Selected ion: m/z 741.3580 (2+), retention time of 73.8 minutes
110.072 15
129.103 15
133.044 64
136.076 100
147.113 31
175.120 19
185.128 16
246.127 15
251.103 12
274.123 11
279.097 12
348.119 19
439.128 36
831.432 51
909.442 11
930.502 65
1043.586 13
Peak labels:
y1 +K: 147.113
y7: 831.432
y8 +V: 930.502
y9 +I: 1043.586
b2 +YD: 279.097
b3 +C[+57.0215]: 439.128
y1-18: 129.103
a2: 251.103
int AL: 185.128
int C[+57.0215]I-28: 246.127
int C[+57.0215]I: 274.123
Imm-C(cam): 133.044
Imm-Y: 136.076
Best candidate: YDC[+57.0215]IVADQWALK
Assignment confidence: good
Precursor error: -0.4 ppm; Explained intensity: 87%; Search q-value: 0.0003; Measured neutral mass: 1480.701 Da; Stretches of unproven order: Y1-D2, A6-L11

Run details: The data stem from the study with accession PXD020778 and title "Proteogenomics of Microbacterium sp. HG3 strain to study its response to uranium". Sample organism: Microbacterium sp. The digestion used trypsin. Data acquired on Q Exactive HF.